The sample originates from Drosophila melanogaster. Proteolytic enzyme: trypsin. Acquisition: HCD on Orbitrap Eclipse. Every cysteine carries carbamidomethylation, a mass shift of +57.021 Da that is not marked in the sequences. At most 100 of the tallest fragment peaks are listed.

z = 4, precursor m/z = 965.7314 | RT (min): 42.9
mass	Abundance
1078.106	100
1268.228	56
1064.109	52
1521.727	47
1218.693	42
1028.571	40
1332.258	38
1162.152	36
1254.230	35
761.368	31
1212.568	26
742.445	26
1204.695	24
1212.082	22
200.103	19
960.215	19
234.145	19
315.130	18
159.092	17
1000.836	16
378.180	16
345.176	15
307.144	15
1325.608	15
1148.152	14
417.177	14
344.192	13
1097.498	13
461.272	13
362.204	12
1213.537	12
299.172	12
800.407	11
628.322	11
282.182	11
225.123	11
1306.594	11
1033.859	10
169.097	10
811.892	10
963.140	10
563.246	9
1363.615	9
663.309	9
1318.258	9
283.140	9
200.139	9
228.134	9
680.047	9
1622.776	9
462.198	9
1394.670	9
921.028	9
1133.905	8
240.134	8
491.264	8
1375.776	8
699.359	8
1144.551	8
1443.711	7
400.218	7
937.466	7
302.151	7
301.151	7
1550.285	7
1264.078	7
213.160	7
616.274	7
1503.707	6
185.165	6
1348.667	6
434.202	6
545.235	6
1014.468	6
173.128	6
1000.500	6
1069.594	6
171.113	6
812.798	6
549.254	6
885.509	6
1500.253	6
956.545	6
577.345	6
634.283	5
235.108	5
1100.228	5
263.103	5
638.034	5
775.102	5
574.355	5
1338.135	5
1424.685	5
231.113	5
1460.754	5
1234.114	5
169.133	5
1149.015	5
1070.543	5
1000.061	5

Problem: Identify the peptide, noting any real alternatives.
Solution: GAADFTAQVIVLNHPGQIANGYTPVLDCHTAHIACK, near certain

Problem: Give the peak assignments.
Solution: b3 (200.103), internal-PGQ (283.140), internal-AQV (299.172), internal-TAQ (301.151), y2 (307.144), b4 (315.130), y3 (378.180), internal-TAQV (400.218), a5 (434.202), b5 (462.198), y4 (491.264), b6-H2O (545.235), y9^2 (549.254), b6 (563.246), b7-H2O (616.274), y5 (628.322), b7 (634.283), y11^2 (663.309), y6 (699.359), y13^2 (761.368), y7 (800.407), y14^2 (811.892), y8 (937.466), y27^3 (1000.500), y27^3 13C (1000.836), y18^2 (1014.468), y9 (1097.498), y22^2 (1212.082), y11 (1325.608), y12 (1424.685), y26^2 (1443.711), y27^2 (1500.253), y13-H2O (1503.707), y13 (1521.727), y14 (1622.776)

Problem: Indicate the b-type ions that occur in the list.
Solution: b3, b4, b5, b6 and b7.

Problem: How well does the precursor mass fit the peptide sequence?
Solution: Calculated m/z 965.7306 implies an error of +0.8 ppm.